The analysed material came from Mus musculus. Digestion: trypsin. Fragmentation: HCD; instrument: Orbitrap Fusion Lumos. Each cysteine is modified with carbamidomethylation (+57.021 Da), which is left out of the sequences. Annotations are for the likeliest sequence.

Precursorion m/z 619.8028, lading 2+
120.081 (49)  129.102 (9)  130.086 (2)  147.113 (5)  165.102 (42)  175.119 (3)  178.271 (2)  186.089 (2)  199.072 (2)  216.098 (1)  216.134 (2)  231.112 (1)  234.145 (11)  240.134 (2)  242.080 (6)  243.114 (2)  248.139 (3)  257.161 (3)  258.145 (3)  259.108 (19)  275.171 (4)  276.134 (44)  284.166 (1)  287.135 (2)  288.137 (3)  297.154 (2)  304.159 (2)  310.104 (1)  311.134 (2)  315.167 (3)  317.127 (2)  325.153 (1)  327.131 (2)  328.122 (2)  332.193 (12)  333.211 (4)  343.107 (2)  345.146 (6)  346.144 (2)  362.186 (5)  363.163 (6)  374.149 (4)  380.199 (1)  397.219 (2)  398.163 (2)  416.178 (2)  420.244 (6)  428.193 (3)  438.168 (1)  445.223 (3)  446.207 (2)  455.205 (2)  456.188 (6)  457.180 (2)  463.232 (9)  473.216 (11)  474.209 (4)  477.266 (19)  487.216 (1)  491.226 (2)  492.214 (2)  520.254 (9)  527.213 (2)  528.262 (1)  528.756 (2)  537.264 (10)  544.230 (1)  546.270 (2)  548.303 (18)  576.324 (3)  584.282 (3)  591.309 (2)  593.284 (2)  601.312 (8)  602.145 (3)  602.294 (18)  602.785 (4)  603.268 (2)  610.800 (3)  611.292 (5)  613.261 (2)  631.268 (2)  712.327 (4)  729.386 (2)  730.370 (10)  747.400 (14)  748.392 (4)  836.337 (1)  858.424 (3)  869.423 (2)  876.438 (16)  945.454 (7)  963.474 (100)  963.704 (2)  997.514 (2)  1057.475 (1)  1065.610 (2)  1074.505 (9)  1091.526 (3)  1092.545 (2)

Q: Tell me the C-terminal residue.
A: Residue: lysine (K).

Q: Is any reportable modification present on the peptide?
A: No modifications to list.

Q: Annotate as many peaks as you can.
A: 147.113 = y1+ | 234.145 = y2+ | 333.211 = y3+ | 420.244 = y4+ | 477.266 = y5+ | 548.303 = y6+ | 747.400 = y8+ | 876.438 = y9+ | 963.474 = y10+ | 1091.526 = y11+ | 546.270 = y11++ | 276.134 = b2+ | 363.163 = b3+ | 492.214 = b4+ | 129.102 = y1-H2O+ | 130.086 = y1-NH3+ | 216.134 = y2-H2O+ | 729.386 = y8-H2O+ | 730.370 = y8-NH3+ | 858.424 = y9-H2O+ | 945.454 = y10-H2O+ | 537.264 = y11-H2O++ | 259.108 = b2-NH3+ | 346.144 = b3-NH3+ | 248.139 = a2+ | 610.800 = prec-H2O++ | 611.292 = prec-NH3++ | 216.098 = QS internal | 287.135 = AAGS internal | 315.167 = AGSV internal | 416.178 = SEQA internal | 120.081 = Imm-F

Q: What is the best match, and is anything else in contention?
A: FQSEQAAGSVSK (high)